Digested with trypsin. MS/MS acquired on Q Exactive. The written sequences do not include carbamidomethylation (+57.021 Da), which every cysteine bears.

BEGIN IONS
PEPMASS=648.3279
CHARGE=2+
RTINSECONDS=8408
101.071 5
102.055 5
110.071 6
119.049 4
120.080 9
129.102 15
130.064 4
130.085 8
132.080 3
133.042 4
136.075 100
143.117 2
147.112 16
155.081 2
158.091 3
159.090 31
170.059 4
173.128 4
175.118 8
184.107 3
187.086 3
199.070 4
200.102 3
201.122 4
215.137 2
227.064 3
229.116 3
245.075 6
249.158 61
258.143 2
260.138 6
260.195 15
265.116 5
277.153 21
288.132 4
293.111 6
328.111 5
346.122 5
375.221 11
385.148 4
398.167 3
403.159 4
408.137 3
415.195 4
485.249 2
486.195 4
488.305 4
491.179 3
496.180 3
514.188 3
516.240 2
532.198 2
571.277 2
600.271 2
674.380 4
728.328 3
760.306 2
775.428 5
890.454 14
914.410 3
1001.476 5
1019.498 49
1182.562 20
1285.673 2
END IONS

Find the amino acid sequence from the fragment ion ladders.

The uncharged mass of the precursor at m/z 648.3279 (2+) is 1294.641 Da.

The y series is read from the C-terminus and starts from water plus a proton (19.018):
y1 147.112: +128.094 = K
y2 260.195: +113.083 = L/I
y3 375.221: +115.026 = D
y4 488.305: +113.084 = L/I
y5 674.380: +186.075 = W
y6 775.428: +101.048 = T
y7 890.454: +115.026 = D
y8 1019.498: +129.044 = E
y9 1182.562: +163.064 = Y
Final y -> MH+: 113.09 = L/I

Matched to IYEDTWIDLK, 1294.645 Da calc. The ladders do not distinguish L from I.

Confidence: secure, 99%
Identified fragments: {"imm(E)": 102.055, "y(1)-H2O+": 129.102, "y(1)-NH3+": 130.085, "imm(Y)": 136.075, "y(1)+": 147.112, "imm(W)": 159.090, "int(ID-CO)": 201.122, "int(ED-H2O)": 227.064, "int(ID)": 229.116, "int(ED)": 245.075, "a(2)+": 249.158, "int(TW-CO)": 260.138, "y(2)+": 260.195, "int(YE-CO)": 265.116, "b(2)+": 277.153, "int(TW)": 288.132, "int(YE)": 293.111, "int(EDT-H2O)": 328.111, "int(EDT)": 346.122, "y(3)+": 375.221, "int(DTW-H2O)": 385.148, "int(DTW)": 403.159, "int(YED)": 408.137, "int(WID)": 415.195, "y(4)+": 488.305, "int(DTWI)": 516.240, "int(EDTW)": 532.198, "y(5)+": 674.380, "y(6)+": 775.428, "y(7)+": 890.454, "y(8)+": 1019.498, "y(9)+": 1182.562}